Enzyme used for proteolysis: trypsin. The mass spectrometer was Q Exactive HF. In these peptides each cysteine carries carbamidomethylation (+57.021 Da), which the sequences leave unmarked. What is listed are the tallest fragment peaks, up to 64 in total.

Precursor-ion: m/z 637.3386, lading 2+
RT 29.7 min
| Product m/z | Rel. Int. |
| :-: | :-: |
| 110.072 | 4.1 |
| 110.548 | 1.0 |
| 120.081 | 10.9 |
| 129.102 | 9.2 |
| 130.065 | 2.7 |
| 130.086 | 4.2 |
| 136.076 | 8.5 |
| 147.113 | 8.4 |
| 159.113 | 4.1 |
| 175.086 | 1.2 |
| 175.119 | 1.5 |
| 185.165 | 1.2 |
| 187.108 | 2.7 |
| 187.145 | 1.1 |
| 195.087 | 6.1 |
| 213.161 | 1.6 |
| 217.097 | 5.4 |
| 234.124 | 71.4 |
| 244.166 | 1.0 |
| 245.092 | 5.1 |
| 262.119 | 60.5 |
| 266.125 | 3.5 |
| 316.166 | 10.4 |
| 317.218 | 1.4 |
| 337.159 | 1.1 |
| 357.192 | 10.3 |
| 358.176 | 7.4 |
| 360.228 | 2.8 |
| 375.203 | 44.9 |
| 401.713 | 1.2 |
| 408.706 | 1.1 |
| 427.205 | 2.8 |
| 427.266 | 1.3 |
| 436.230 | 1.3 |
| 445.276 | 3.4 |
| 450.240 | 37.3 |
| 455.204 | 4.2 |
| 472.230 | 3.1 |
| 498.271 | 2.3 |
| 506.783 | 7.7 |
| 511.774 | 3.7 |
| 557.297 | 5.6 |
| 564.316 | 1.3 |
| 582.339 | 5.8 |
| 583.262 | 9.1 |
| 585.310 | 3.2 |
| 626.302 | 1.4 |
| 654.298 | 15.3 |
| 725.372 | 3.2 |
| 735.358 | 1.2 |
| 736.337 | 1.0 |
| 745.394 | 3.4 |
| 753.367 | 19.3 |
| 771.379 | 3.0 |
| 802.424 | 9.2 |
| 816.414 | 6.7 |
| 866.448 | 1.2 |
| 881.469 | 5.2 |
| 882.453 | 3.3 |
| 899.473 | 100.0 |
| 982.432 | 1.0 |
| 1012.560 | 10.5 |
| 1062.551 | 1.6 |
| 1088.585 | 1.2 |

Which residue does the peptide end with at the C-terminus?
K, that is, lysine.

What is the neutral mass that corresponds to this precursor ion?
Taking the proton mass 1.00728 off the m/z and then multiplying by 2 gives 1272.663 Da.

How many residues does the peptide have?
It has 11 residues.

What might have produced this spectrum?
NFLPGYHQAVK
Certainty: 99%
Other possibilities: none close

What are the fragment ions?
immonium H 110.07
immonium F 120.08
y1-H2O 129.10
y1-NH3 130.09
immonium Y 136.08
y1 147.11
a2 234.12
b2-NH3 245.09
b2 262.12
HQ internal 266.13
y3 317.22
HQA internal 337.16
b3-H2O 357.19
b3-NH3 358.18
b3 375.20
y7^2 401.71
y4-H2O 427.27
HQAV internal 436.23
y4 445.28
y8^2 450.24
PGYH internal 455.20
y9-NH3^2 498.27
y9^2 506.78
y5 582.34
PGYHQ internal 583.26
PGYHQA internal 654.30
y6 745.39
y7 802.42
y8-NH3 882.45
y8 899.47
y9 1012.56

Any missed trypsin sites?
None were missed.

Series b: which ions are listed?
b2 and b3.